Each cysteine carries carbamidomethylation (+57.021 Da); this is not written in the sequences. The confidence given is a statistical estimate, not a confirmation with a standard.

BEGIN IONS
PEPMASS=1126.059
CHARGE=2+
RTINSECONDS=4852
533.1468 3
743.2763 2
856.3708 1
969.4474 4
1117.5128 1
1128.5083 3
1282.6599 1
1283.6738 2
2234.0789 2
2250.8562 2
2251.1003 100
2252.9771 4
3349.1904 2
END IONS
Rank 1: CPDCPILLPLNDPNGLESVK
Assignment confidence: 0.60
Competing matches: nothing close
Fragment ions: 1282.66 y12, 533.15 b4, 743.28 b6, 856.37 b7, 969.45 b8, 2251.10 prec, 1283.67 y12 M+1

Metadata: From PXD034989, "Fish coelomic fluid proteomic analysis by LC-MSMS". Digestion: trypsin. Recorded on timsTOF Pro.